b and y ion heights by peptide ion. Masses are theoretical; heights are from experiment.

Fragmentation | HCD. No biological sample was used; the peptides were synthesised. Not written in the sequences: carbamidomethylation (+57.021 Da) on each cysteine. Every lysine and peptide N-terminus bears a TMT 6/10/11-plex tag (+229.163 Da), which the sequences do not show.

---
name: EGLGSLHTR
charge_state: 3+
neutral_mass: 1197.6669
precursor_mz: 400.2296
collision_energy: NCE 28
data:
  175.119: 280  # y1
  207.116: 490  # y3^2
  263.658: 170  # y4^2
  276.167: 390  # y2
  307.174: 150  # y5^2
  335.685: 150  # y6^2
  359.213: 40  # b1
  413.226: 999  # y3
  416.234: 509  # b2
  462.261: 40  # b7^2
  526.310: 240  # y4
  529.318: 210  # b3
  586.340: 420  # b4
  613.342: 150  # y5
  670.363: 250  # y6
  673.372: 559  # b5
  786.456: 120  # b6

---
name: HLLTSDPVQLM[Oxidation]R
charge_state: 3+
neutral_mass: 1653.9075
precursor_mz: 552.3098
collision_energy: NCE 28
data:
  175.119: 50  # y1
  240.660: 110  # b2^2
  282.152: 20  # y4^2
  297.202: 220  # b3^2
  322.154: 50  # y2
  331.686: 10  # y5^2
  347.726: 280  # b4^2
  367.229: 290  # b1
  380.213: 999  # y6^2
  391.242: 70  # b5^2
  435.238: 150  # y3
  437.726: 100  # y7^2
  448.756: 949  # b6^2
  480.313: 539  # b2
  497.282: 180  # b7^2
  531.766: 20  # y9^2
  546.816: 40  # b8^2
  563.297: 430  # y4
  593.397: 350  # b3
  610.845: 30  # b9^2
  662.365: 140  # y5
  694.445: 70  # b4
  759.418: 529  # y6
  781.477: 30  # b5
  874.445: 80  # y7
  896.504: 320  # b6
  961.477: 80  # y8
  1062.525: 60  # y9
  1092.625: 10  # b8

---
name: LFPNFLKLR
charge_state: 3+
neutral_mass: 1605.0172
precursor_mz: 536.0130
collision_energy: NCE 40
data:
  175.119: 719  # y1
  288.203: 73  # y2
  323.234: 24  # y3^2
  343.254: 646  # b1
  379.776: 37  # y4^2
  453.310: 73  # y5^2
  490.323: 999  # b2
  510.332: 37  # y6^2
  558.858: 670  # y7^2
  587.375: 24  # b3
  632.392: 560  # y8^2
  645.461: 61  # y3
  659.918: 231  # b7^2
  701.418: 439  # b4
  758.545: 85  # y4
  848.487: 171  # b5
  905.613: 61  # y5
  961.571: 183  # b6
  1019.656: 85  # y6
  1116.709: 414  # y7
  1263.777: 61  # y8

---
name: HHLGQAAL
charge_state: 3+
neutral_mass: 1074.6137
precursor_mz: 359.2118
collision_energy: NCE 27
data:
  132.102: 200  # y1
  203.139: 30  # y2
  252.648: 60  # b2^2
  309.190: 80  # b3^2
  337.700: 120  # b4^2
  367.229: 50  # b1
  401.730: 999  # b5^2
  402.235: 390  # y4
  437.248: 709  # b6^2
  472.767: 80  # b7^2
  504.288: 120  # b2
  617.372: 40  # b3
  674.394: 40  # b4

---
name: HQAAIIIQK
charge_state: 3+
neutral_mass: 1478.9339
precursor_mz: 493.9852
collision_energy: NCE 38
data:
  248.147: 390  # b2^2
  252.671: 20  # y2^2
  283.666: 889  # b3^2
  309.213: 40  # y3^2
  319.185: 999  # b4^2
  367.229: 210  # b1
  375.727: 150  # b5^2
  376.276: 599  # y1
  432.269: 10  # b6^2
  495.288: 140  # b2
  504.334: 889  # y2
  566.325: 220  # b3
  617.418: 579  # y3
  637.362: 859  # b4
  730.502: 190  # y4
  750.446: 480  # b5
  843.586: 30  # y5
  863.530: 120  # b6

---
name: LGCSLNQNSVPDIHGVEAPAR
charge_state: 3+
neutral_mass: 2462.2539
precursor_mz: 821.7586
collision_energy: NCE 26
data:
  414.246: 88  # y4
  418.722: 147  # y8^2
  475.264: 206  # y9^2
  543.289: 59  # y5
  581.304: 735  # y11^2
  630.838: 59  # y12^2
  699.378: 235  # y7
  760.422: 147  # b5
  836.437: 147  # y8
  874.465: 118  # b6
  882.949: 176  # b14^2
  911.459: 29  # b15^2
  949.521: 29  # y9
  960.994: 59  # b16^2
  1002.524: 59  # b7
  1025.515: 147  # b17^2
  1061.033: 59  # b18^2
  1145.078: 29  # b20^2
  1161.601: 999  # y11
  1203.599: 88  # b9
  1260.670: 59  # y12
  1302.667: 353  # b10
  1514.747: 59  # b12

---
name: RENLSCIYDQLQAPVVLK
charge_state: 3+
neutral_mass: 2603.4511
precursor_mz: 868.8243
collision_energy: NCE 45
data:
  258.161: 20  # b2^2
  315.182: 50  # b3^2
  344.252: 130  # y4^2
  371.724: 40  # b4^2
  376.276: 999  # y1
  386.271: 120  # b1
  415.240: 100  # b5^2
  489.360: 739  # y2
  495.255: 490  # b6^2
  515.314: 70  # b2
  551.797: 170  # b7^2
  588.428: 609  # y3
  629.357: 70  # b3
  633.329: 140  # b8^2
  687.497: 170  # y4
  690.843: 829  # b9^2
  742.441: 40  # b4
  754.872: 200  # b10^2
  784.549: 420  # y5
  829.473: 90  # b5
  855.586: 90  # y6
  989.504: 190  # b6
  1058.557: 40  # b16^2
  1102.588: 90  # b7
  1265.651: 50  # b8
  1380.678: 380  # b9
  1508.736: 40  # b10

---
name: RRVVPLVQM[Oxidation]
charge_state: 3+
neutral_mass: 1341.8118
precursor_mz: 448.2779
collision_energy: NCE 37
data:
  166.053: 240  # y1
  271.690: 40  # b2^2
  294.112: 20  # y2
  321.224: 20  # b3^2
  370.758: 80  # b4^2
  386.271: 10  # b1
  419.285: 240  # b5^2
  475.827: 999  # b6^2
  525.361: 270  # b7^2
  589.390: 80  # b8^2
  740.509: 10  # b4
  837.562: 30  # b5
  950.646: 100  # b6
  1049.714: 20  # b7

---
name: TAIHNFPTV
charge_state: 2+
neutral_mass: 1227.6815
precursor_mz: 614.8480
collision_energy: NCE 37
data:
  110.071: 260  # immonium H
  219.134: 150  # y2
  316.187: 340  # y3
  326.703: 689  # b4^2
  331.218: 40  # b1
  383.724: 999  # b5^2
  402.255: 220  # b2
  457.258: 150  # b6^2
  463.255: 40  # y4
  505.785: 10  # b7^2
  515.339: 500  # b3
  652.398: 160  # b4
  766.441: 160  # b5
  913.509: 50  # b6

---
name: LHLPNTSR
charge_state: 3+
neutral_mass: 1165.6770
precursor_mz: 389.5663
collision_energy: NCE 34
data:
  175.119: 90  # y1
  240.660: 170  # b2^2
  262.151: 30  # y2
  287.651: 250  # y5^2
  343.254: 549  # b1
  363.199: 130  # y3
  477.242: 350  # y4
  480.313: 999  # b2
  574.294: 769  # y5
  593.397: 80  # b3
  687.378: 20  # y6

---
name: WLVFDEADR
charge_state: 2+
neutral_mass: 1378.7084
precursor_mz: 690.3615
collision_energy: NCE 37
data:
  175.119: 999  # y1
  290.146: 40  # y2
  361.183: 280  # y3
  416.250: 500  # b1
  490.226: 729  # y4
  529.334: 460  # b2
  605.253: 60  # y5
  628.402: 400  # b3
  752.321: 120  # y6
  775.470: 100  # b4
  851.389: 160  # y7
  890.497: 350  # b5
  964.473: 210  # y8
  1019.540: 120  # b6
  1090.577: 30  # b7
  1205.604: 120  # b8